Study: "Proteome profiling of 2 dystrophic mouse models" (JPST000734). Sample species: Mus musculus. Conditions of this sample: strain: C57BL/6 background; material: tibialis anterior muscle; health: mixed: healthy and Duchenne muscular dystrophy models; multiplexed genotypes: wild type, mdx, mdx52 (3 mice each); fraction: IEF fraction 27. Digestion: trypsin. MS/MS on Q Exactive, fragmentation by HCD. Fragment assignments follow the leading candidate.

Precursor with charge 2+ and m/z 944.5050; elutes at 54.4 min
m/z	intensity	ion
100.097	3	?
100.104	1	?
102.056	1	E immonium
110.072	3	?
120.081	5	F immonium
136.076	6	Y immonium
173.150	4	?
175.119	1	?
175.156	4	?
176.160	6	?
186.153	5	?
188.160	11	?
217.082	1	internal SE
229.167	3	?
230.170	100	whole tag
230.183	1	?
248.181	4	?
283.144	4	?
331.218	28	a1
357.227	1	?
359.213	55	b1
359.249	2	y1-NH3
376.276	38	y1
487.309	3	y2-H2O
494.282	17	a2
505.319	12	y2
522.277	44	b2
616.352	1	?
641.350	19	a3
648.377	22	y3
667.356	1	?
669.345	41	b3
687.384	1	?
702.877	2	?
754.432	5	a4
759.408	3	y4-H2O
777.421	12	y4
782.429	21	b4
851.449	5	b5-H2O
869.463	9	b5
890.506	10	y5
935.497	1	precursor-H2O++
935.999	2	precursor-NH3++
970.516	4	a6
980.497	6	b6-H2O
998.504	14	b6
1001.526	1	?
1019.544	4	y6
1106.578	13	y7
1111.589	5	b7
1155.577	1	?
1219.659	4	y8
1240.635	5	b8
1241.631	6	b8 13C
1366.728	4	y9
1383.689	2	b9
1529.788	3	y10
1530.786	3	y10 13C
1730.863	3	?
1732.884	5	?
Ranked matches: {"(+229.16)-EYFLSEIEE(+14.02)EK(+229.16)": "90%"}
Molecular formula: C81[13C]8H136N14[15N]2O28
Precursor error: +1.9 ppm
Explained intensity: 89%
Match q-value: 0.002
From protein: Kelch-like protein 41 (Klhl41, A2AUC9)
Taxon: Mus musculus
Measured neutral mass: 1886.995 Da